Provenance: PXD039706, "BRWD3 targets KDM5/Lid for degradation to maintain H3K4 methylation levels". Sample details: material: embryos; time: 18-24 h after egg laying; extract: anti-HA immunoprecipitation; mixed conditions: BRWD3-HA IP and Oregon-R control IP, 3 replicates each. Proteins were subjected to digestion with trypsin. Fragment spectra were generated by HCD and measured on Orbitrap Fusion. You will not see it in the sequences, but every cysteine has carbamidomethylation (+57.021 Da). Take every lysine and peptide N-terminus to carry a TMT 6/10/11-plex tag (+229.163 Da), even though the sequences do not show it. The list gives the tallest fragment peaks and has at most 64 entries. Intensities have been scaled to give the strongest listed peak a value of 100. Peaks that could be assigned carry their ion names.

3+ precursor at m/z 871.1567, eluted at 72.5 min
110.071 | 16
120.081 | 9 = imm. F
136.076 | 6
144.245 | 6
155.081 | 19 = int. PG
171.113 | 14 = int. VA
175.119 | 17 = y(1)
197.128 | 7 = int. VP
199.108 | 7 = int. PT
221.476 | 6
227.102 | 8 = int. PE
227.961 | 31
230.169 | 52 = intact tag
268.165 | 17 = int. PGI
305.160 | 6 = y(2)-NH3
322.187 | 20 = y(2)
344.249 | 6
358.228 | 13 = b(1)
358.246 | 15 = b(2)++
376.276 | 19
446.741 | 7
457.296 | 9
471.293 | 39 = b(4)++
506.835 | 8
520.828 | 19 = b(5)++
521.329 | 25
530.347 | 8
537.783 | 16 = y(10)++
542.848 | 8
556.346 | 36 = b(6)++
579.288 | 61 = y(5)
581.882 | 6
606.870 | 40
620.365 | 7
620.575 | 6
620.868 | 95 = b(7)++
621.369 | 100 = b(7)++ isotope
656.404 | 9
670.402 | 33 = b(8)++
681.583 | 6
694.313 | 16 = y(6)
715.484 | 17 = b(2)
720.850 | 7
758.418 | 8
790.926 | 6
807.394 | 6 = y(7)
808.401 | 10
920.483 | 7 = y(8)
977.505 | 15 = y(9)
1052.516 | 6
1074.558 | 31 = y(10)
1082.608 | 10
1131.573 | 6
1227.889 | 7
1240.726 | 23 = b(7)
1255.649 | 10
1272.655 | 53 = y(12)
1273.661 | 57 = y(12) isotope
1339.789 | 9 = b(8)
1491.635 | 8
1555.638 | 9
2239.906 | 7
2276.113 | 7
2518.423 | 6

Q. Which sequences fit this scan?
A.
  QKPEVAEVPTPGILDAGEFR (firm, 99%)

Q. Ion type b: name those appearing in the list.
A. b1, b2, b4, b5, b6, b7 and b8.

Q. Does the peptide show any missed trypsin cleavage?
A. No.